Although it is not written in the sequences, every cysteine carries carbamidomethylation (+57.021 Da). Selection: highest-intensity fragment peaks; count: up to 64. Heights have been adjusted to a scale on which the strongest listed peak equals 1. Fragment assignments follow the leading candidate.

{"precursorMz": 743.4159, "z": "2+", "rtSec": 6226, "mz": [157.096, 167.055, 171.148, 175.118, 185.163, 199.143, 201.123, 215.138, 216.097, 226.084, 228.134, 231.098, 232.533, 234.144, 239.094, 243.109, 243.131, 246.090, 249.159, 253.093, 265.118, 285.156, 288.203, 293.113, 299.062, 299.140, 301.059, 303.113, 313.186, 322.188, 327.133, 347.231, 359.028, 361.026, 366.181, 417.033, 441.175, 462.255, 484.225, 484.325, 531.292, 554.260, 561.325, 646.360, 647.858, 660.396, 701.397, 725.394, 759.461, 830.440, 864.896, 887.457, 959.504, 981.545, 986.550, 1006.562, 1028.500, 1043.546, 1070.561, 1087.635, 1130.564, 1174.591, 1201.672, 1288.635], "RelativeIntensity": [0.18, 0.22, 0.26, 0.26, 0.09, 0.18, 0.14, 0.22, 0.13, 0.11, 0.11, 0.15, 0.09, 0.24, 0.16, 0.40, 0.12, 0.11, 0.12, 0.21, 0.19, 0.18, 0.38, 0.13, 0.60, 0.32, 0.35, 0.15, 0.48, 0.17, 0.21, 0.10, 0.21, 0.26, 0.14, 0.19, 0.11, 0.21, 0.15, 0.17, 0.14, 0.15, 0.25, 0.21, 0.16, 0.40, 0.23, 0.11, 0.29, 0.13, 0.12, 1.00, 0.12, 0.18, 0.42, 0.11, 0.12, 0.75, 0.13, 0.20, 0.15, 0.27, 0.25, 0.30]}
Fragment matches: y2 +SK 234.144, y3 +I 347.231, y4 +D 462.255, y5 +V 561.325, y6 +V 660.396, y7 +V 759.461, y10 +TNL 1087.635, y11 +N 1201.672, b2 +GV 157.096, b3 +Q 285.156, b10-18 1006.562
Suggested sequence: GVQNTNLVVVDISK
Reliability: confident
Other contenders: none
Mods: none
Molecular formula: C64H112N18O22
Theoretical neutral mass: 1484.8199 Da
Precursor error: -1.8 ppm
Share of listed intensity explained: 17%
Cleavages seen: 9 of 13
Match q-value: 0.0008
Protein match: Uncharacterized protein (aq_1773, O67649)
Protein positions: 213-226
Neutral mass: 1484.817 Da
Residues whose order the peaks leave open: G1-V2, T5-L7, S13-K14

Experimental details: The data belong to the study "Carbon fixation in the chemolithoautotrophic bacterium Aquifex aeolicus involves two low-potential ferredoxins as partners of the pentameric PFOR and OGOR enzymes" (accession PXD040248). The sample was obtained from Aquifex aeolicus. The sample: strain: VF5; material: cells; medium: SME mineral medium with thiosulfate under H2/CO2; time: late exponential phase; extract: total protein extract (5% SDS), S-Trap digestion. Digestion: trypsin. Instrument: Q Exactive; fragmentation: HCD.